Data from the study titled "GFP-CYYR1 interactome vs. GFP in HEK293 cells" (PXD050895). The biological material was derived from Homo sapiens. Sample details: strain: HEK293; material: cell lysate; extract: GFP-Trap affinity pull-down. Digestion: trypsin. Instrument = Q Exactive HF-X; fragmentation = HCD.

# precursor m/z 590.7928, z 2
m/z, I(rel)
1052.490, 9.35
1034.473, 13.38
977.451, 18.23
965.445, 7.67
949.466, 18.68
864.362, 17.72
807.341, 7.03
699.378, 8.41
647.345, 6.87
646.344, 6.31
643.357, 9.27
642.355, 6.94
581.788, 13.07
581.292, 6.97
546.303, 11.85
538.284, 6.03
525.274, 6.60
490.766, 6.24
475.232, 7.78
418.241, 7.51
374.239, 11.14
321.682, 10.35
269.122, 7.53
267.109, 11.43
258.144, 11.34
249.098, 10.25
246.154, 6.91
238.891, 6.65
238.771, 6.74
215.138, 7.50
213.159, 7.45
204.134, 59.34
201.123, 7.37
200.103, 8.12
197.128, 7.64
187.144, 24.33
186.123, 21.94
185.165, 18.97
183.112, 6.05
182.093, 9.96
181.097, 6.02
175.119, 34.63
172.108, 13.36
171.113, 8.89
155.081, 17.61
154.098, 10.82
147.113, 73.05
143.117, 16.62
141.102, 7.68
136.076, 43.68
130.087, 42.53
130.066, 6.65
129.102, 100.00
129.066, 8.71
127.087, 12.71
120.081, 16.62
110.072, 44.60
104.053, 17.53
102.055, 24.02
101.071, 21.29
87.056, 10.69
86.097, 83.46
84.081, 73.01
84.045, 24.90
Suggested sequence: MGFREGEGLGK
Match probability: 99%
Calculated monoisotopic mass: 1179.5706 Da; Share of listed intensity explained: 53%; Bond coverage: 5 of 10; From protein: Cap-specific mRNA (nucleoside-2'-O-)-methyltransferase 1 (CMTR1, Q8N1G2); Residues: 98-108; Stretches of unproven order: G2-E7
Marked peaks: 147.11 -> y1; 204.13 -> y2; 374.24 -> y4; 525.27 -> y10 2+; 807.34 -> b7; 864.36 -> b8; 977.45 -> b9; 1034.47 -> b10; 129.10 -> y1-H2O; 130.09 -> y1-NH3; 186.12 -> y2-H2O; 581.79 -> precursor-H2O 2+; 84.05 -> imm(E-H2O); 84.08 -> imm(K-NH3); 86.10 -> imm(L/I); 102.06 -> imm(E); 104.05 -> imm(M); 120.08 -> imm(F)